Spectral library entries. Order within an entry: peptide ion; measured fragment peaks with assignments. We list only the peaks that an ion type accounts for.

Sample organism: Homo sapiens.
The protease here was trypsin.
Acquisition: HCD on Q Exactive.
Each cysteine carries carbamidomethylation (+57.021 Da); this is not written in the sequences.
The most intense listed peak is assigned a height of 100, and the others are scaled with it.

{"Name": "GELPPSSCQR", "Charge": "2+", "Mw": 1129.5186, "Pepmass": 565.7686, "x": [158.093,159.077,175.120,187.072,272.161,282.146,300.157,367.667,416.194,637.275,734.327,831.380], "RelativeIntensity": [3.1,5.9,24.3,18.3,1.8,3.0,5.2,23.4,100.0,6.2,38.1,46.7], "annotation": ["y1-NH3","a2","y1","b2","a3","b3-H2O","b3","y6^2","y7^2","y5","y6","y7"]}
Certainty: very high, 98%

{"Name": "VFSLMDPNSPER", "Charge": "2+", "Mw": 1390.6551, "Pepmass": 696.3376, "x": [120.081,173.129,175.120,183.113,185.093,201.124,207.113,219.150,235.108,247.145,316.166,330.183,332.163,334.177,348.193,350.175,429.250,447.192,682.318,699.344,814.372,945.412,1058.496,1145.530], "RelativeIntensity": [52.1,13.7,21.0,3.3,3.5,17.3,4.6,51.7,9.0,29.1,23.3,5.1,7.5,19.4,3.3,4.3,7.1,3.2,4.2,100.0,28.8,36.3,14.9,44.7], "annotation": ["imm. F","int SL-CO","y1","int SL-H2O","int SP","int SL","int FS-CO","a2","int FS","b2","b3-H2O","int FSL-H2O","int SLM","b3","int FSL","y6^2","b4-H2O","int SLMD","y6-NH3","y6","y7","y8","y9","y10"]}
Certainty: very high, 99%

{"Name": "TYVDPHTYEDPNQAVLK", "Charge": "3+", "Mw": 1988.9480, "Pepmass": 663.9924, "x": [129.103,130.087,136.076,147.113,207.125,235.120,237.124,239.115,242.187,247.109,260.198,265.119,336.168,340.163,350.147,359.266,364.188,378.167,385.233,411.200,430.304,449.215,479.216,510.269,628.276,672.406,695.316,698.849,699.349,707.854,743.302,747.375,756.380,769.459,813.895,854.420,863.429,884.484,944.962,1013.530,1176.594,1259.631,1277.643,1414.694], "RelativeIntensity": [5.3,2.6,13.9,6.3,2.8,24.8,100.0,1.5,1.2,1.5,8.1,21.9,2.9,1.4,1.2,2.7,1.3,1.1,2.7,1.2,2.9,2.2,2.1,1.9,1.8,1.9,1.1,3.4,3.7,6.6,8.0,12.1,29.1,17.4,1.8,1.4,4.6,3.4,1.9,3.8,6.7,2.1,9.6,1.1], "annotation": ["y1-H2O","y1-NH3","imm. Y","y1","int PH-CO","int PH","a2","int HT","y2-H2O","b2-H2O","y2","b2","int PHT","int PNQ","int DPH","y3","b3","int YVD","y7^2","int PNQA","y4","int VDPH","b4","int PNQAV","int PHTYE","y6","b6-H2O","y12-H2O^2","y12-H2O^2 isotope","y12^2","int PHTYED","y13-H2O^2","y13^2","y7","y14^2","y15-H2O^2","y15^2","y8","y16^2","y9","y10","y11-H2O","y11","y12"]}
Certainty: very high, 99%